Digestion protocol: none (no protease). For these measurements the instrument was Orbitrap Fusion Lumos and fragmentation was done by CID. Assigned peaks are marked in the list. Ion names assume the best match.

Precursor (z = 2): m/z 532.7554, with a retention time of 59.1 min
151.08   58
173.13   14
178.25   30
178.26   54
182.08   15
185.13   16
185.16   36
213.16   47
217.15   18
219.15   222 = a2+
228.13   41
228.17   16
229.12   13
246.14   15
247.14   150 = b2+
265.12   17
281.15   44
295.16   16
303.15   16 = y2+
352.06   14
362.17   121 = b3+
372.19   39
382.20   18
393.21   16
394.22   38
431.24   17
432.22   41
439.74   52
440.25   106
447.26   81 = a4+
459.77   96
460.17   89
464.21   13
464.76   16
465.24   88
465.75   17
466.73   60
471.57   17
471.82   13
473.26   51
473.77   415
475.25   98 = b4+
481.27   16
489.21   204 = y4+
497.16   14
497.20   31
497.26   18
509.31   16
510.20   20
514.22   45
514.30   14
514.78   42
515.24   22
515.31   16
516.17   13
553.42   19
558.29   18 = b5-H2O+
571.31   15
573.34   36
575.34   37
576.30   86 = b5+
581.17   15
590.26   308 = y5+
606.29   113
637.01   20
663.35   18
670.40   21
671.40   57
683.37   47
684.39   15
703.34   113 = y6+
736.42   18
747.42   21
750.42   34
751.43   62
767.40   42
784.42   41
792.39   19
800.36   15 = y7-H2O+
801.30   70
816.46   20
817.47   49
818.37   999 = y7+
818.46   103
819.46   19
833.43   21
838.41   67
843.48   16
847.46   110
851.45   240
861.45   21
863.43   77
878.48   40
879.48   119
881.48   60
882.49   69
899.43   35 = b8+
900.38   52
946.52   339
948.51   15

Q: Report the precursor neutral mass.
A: Evaluating 2 × (m/z − 1.00728) gives 1063.496 Da.

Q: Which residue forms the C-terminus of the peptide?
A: That is phenylalanine (F).

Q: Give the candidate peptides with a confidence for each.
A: {"FVDITGEHF": "very strong, 99%"}
Probably co-isolated: VLDDKLYVV, 2+, precursor 532.30. Ions: 213.16 b2+, 217.15 y2+, 571.31 b5+, 684.39 b6+, 736.42 y6+, 847.46 b7+, 851.45 y7+, 946.52 b8+